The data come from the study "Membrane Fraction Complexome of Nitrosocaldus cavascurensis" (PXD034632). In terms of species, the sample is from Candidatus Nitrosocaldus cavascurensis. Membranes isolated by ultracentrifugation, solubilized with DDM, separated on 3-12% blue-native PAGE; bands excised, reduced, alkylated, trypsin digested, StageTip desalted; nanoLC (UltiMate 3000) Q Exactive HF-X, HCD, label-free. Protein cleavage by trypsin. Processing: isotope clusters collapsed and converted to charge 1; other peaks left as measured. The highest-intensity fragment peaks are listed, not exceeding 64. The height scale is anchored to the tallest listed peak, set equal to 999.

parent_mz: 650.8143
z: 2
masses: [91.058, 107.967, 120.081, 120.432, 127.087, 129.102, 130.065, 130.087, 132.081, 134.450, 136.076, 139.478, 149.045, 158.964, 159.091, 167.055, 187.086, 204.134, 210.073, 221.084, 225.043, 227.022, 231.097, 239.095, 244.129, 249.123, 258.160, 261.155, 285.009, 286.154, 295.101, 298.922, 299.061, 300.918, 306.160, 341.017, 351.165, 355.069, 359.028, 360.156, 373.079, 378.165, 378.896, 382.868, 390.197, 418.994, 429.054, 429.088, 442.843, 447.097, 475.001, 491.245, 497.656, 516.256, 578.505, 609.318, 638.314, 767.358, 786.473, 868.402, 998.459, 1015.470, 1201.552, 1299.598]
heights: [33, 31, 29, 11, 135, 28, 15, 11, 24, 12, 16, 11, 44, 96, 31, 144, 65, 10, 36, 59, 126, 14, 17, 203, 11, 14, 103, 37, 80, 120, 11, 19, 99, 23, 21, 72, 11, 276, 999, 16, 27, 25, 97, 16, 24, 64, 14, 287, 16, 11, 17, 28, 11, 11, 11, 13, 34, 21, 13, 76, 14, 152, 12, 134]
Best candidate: VWFTEFTENK (0.99)
Elemental formula: C62H85N13O18
Mass error: +0.4 ppm
Explained intensity: 17%
Cleavages seen: 8 of 9
From protein: Uncharacterized protein (NCAV_1290, A0A2K5AS50)
Location: 418-427
Protein's organism: Candidatus Nitrosocaldus
Measured neutral mass: 1299.614 Da
Assigned peaks: imm(F) (120.081); y1-H2O (129.102); y1-NH3 (130.087); imm(W) (159.091); y2-NH3 (244.129); a2 (258.160); y2 (261.155); b2 (286.154); y3 (390.197); y4 (491.245); b4-H2O (516.256); y5 (638.314); y6 (767.358); y7 (868.402); y8 (1015.470); y9 (1201.552)